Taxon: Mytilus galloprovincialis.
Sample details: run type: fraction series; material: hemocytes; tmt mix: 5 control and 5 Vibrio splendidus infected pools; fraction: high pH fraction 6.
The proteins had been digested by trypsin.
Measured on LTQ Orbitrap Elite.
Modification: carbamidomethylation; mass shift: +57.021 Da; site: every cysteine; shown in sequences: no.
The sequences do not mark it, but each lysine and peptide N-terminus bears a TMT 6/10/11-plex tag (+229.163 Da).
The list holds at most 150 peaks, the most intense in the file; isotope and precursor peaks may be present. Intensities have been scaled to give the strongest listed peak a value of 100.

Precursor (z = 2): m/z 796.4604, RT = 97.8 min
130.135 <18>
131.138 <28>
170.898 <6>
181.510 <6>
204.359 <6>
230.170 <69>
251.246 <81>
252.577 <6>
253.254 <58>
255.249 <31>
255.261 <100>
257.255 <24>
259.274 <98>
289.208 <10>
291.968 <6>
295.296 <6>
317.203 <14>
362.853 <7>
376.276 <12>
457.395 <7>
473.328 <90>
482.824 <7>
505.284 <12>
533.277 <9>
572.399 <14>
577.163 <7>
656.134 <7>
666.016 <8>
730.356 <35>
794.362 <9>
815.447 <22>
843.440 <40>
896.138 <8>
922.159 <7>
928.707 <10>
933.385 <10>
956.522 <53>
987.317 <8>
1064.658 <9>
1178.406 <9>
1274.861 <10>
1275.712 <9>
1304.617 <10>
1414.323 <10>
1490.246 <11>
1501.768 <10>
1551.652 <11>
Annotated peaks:
m/z 473.328: y(2)
m/z 230.170: whole tag
m/z 956.522: b(7)-CH4SO
m/z 843.440: b(6)-CH4SO
m/z 730.356: b(5)-CH4SO
m/z 131.138: reporter ion
m/z 130.135: reporter ion
m/z 572.399: y(3)
m/z 317.203: b(1)
m/z 505.284: a(3)
m/z 376.276: y(1)
m/z 289.208: a(1)
m/z 794.362: b(5)
m/z 533.277: b(3)
m/z 1275.712: y(9)
Suggested sequence: SSEM[+15.9949]NILVPK (0.99)
Theoretical neutral mass: 1590.9057 Da
Species: Mytilus galloprovincialis
Precursor neutral mass: 1590.906 Da
Residues the ladder does not order: S2-E3, M4-N5